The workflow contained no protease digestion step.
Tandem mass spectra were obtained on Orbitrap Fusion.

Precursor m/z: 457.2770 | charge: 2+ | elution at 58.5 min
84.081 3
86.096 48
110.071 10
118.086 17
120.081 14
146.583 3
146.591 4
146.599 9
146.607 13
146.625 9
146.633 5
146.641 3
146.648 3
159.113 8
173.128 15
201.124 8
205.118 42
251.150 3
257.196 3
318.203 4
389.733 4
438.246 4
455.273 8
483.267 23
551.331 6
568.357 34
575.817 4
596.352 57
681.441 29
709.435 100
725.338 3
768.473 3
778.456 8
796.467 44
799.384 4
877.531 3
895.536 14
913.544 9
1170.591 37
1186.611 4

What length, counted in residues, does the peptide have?
9 residues long.

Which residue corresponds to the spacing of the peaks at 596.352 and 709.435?
Here the gap is 113.083, a match for leucine or isoleucine (L/I) with its residue mass of 113.084.

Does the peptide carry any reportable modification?
No modification to report.

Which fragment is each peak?
y1 at 118.086, y2 at 205.118, y3 at 318.203, b5 at 483.267, b6 at 596.352, b7 at 709.435, b8 at 796.467, b8-H2O at 778.456, b8-H2O(2+) at 389.733, a5 at 455.273, a6 at 568.357, a7 at 681.441, a8 at 768.473, parent at 913.544, internal LS-CO at 173.128, internal LS at 201.124, imm L/I at 86.096

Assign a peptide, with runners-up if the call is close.
RTGPALLSV
Match probability: 0.85
Competing matches: TRGAPLISV, probability 0.10
The evidence is split between these peptides.